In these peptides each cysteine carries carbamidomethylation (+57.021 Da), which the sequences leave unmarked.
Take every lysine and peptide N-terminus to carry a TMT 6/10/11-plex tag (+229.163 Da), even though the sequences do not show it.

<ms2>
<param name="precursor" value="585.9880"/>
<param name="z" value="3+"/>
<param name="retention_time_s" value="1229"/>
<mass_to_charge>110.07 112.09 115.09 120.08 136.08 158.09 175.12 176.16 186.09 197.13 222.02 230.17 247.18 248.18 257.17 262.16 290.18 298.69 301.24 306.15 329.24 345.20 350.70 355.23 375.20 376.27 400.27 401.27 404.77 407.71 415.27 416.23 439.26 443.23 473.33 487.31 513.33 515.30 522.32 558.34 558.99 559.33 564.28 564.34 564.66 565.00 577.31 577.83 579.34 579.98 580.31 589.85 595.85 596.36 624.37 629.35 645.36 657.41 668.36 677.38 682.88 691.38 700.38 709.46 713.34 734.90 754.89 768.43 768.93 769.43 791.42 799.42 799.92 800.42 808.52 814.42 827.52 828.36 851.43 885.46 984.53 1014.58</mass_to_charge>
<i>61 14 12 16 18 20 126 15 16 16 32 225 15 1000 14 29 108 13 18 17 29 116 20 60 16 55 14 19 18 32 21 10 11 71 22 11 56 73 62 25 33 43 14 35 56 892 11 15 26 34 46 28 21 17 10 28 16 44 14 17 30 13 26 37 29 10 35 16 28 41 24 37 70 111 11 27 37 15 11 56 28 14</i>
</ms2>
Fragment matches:
- 175.12: y1 +R
- 713.34: y5
- 828.36: y6 +D
- 415.27: b3 2+ +KNQ
- 522.32: b5 2+ +VD
- 595.85: b6 2+ +F
- 677.38: b7 2+ +Y
- 791.42: b9 2+ +NN
- 158.09: y1-NH3
- 579.98: p-H2O 3+
- 580.31: p-NH3 3+
- 112.09: immonium R-NH3
- 120.08: immonium F
- 136.08: immonium Y
- 230.17: tag ion
Putative peptide: KNQVDFYNNR, fairly confident
Modified residues: only the fixed ones
Molecular formula: C72[13C]8H124N20[15N]2O22
Explained intensity: 15%
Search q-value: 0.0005
From protein: Sulfoacetaldehyde acetyltransferase (xsc, A0ABX6NHX6)
Protein positions: 486-495
Neutral mass: 1754.942 Da
Order not shown by the fragments: K1-Q3

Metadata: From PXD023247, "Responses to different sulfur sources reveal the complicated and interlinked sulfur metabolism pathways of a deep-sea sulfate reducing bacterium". Sampled organism(s): Oceanidesulfovibrio marinus. Sample conditions: run type: fraction series; strain: CS1; material: cells. Protein digestion was performed with trypsin. How were the spectra acquired? On Q Exactive Plus, using HCD.